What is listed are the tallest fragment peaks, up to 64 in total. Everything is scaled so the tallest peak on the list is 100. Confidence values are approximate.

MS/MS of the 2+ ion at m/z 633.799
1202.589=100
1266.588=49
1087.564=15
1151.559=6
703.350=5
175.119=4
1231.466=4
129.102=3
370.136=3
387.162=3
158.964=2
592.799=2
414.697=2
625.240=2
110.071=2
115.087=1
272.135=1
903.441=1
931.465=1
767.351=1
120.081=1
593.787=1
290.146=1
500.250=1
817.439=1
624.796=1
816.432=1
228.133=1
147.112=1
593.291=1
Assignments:
y1 +R 175.119
y7 767.351
y10 +RDL 1151.559
b2 +DR 272.135
b3 +D 387.162
b4 +L 500.250
y7-CH4SO 703.350
y8-CH4SO 816.432
y9-CH4SO 931.465
y10-CH4SO 1087.564
b3-NH3 370.136
b5-H2O 2+ 290.146
precursor-H2O 2+ 624.796
precursor 1266.588
imm. F 120.081
Hits:
1) DRDLPFGSGM(+15.99)R (confidence 0.90)
Cleavages seen: 5 of 10; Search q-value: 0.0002; Measured neutral mass: 1265.583 Da; Stretches of unproven order: P5-M10

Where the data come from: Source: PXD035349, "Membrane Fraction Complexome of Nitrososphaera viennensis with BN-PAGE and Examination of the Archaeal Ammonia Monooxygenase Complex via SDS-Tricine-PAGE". Derived from Nitrososphaera viennensis EN76. Sample details: strain: EN76; material: membrane fraction; medium: freshwater medium with ammonium chloride and pyruvate; setting: continuous bioreactor culture; extract: n-dodecyl-beta-D-maltoside solubilised membrane proteins, gel bands. Enzyme used for proteolysis: trypsin. Measured on Q Exactive HF. These are deconvoluted peaks, so an ion of higher charge, the precursor included, can appear at its 1+ m/z.